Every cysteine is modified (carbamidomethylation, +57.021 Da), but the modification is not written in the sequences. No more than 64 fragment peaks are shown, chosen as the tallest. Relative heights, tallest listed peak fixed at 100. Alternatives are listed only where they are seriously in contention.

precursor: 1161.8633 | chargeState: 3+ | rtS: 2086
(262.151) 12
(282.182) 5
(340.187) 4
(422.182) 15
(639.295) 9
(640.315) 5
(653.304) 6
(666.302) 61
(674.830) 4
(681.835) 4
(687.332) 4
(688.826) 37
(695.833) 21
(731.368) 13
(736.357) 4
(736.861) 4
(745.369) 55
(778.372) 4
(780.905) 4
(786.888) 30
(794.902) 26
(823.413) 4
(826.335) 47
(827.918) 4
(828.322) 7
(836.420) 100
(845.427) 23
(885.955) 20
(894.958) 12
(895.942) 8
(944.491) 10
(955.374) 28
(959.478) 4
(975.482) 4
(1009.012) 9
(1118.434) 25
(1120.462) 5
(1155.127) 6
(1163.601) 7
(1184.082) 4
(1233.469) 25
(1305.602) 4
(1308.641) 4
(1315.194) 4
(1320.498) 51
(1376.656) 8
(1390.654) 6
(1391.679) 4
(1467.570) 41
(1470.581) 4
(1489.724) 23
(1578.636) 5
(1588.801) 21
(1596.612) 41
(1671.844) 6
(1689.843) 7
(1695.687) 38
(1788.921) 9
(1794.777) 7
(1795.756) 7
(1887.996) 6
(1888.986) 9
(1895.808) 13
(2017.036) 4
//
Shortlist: {"VPIENSPTHGSADALVTVVEFSDYECPFCSR": "99%"}
Source protein: Thioredoxin domain-containing protein (HNV28_28560, A0A7Y4IMZ1)
Location: 58-88
Measured neutral mass: 3482.568 Da
Order not shown by the fragments: V1-H9, G10-D13, P27-F28, S30-R31
Assignments:
262.151 y2
422.182 y3
666.302 y5
826.335 y6
955.374 y7
1118.434 y8
1233.469 y9
1320.498 y10
1467.570 y11
1596.612 y12
1695.687 y13
1794.777 y14
1895.808 y15
975.482 b9
1305.602 b13
653.304 b13++
1376.656 b14
688.826 b14++
1489.724 b15
745.369 b15++
1588.801 b16
794.902 b16++
1689.843 b17
845.427 b17++
1788.921 b18
894.958 b18++
1887.996 b19
944.491 b19++
2017.036 b20
1009.012 b20++
736.357 b15-H2O++
736.861 b15-NH3++
1671.844 b17-H2O
836.420 b17-H2O++
885.955 b18-H2O++
340.187 PIE internal
1888.986 b19 iso1

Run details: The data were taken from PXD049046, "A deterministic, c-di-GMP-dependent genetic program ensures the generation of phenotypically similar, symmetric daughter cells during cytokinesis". In terms of species, the sample is from Myxococcus xanthus. Sample details: material: cells; treatment: biotin 100 µM and cephalexin 35 µg/ml; time: 4 h; medium: 1% CTT liquid medium; extract: streptavidin enrichment of biotinylated proteins, on-bead tryptic digest. Protein digestion was performed with trypsin. The spectra come from Orbitrap Exploris 480, and fragmentation was by HCD.